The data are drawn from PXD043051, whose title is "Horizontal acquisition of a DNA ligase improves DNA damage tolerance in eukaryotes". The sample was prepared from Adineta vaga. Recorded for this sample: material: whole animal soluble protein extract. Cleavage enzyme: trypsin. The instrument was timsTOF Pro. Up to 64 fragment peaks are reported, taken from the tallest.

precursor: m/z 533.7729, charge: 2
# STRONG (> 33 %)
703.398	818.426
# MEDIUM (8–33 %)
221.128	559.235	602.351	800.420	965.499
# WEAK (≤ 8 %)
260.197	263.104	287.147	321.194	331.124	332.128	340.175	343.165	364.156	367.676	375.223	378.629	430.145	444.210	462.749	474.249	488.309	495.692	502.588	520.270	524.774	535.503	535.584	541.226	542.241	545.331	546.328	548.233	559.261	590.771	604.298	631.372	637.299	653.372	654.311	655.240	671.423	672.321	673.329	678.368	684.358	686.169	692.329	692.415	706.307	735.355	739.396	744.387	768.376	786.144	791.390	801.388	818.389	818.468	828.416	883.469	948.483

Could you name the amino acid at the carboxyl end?
Residue: lysine (K).

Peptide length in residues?
The peptide has 10 residues.

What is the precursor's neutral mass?
1065.531 Da, from (m/z − 1.00728) × 2.

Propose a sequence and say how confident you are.
TFDTGGLDIK
Est. probability: 99%

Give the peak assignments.
- 260.197: y2
- 375.223: y3
- 488.309: y4
- 545.331: y5
- 602.351: y6
- 703.398: y7
- 818.426: y8
- 965.499: y9
- 364.156: b3
- 692.329: b7
- 800.420: y8-H2O
- 474.249: y9-H2O++
- 221.128: a2
- 524.774: p-H2O++
- 263.104: int FD
- 331.124: int DTGG

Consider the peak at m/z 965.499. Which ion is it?
Peak m/z 965.499 -> y9: the last 9 residues (FDTGGLDIK), charge 1+.

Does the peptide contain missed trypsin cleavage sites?
Missed sites: 0.